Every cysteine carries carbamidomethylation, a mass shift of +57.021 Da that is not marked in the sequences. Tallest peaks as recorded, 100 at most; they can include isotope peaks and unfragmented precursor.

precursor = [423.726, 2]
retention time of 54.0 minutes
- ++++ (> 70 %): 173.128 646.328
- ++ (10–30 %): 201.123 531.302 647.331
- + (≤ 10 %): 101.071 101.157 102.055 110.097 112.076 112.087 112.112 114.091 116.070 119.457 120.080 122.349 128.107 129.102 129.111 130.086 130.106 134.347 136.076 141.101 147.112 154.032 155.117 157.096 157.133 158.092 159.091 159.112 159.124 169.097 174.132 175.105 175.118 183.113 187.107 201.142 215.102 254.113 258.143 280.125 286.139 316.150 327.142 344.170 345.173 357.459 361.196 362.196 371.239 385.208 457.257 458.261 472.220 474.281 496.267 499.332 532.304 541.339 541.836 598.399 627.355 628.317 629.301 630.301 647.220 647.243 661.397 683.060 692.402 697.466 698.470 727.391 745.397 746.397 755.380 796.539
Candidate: TVDGLWR (firm)
Molecular formula: C38H59N11O11
Calculated monoisotopic mass: 845.4396 Da
Intensity explained: 82%
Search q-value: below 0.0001
Ion assignments:
ion	m/z
y1	175.12
y2	361.20
y3	474.28
y4	531.30
y5	646.33
y6	745.40
b2	201.12
b3	316.15
y1-NH3	158.09
y2-NH3	344.17
y3-NH3	457.26
y5-H2O	628.32
y5-NH3	629.30
y6-H2O	727.39
b2-H2O	183.11
a2	173.13
int. VD-CO	187.11
int. VD	215.10
int. DGL	286.14
int. VDGL	385.21
int. DGLW	472.22
imm. R-NH3	112.09
imm. W	159.09
a2 M+1	174.13
y2-NH3 M+1	345.17
y2 M+1	362.20
y4 M+1	532.30
y5-NH3 M+1	630.30
y5 M+1	647.33
y6 M+1	746.40

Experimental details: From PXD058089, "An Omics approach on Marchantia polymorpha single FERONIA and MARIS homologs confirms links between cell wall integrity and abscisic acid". The sample derives from Marchantia polymorpha. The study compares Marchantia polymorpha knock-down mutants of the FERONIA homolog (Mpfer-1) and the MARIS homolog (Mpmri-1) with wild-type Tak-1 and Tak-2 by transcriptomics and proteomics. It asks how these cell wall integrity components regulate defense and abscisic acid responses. Sample details: run type: fraction series; material: thallus with rhizoids; pooled conditions: Tak-1, Tak-2, Mpfer-1, Mpmri-1; extract: strong cation exchange fractionation; fraction: SCX fraction 8. The sample was digested using trypsin. Note that the data were acquired on Q Exactive Plus with HCD fragmentation.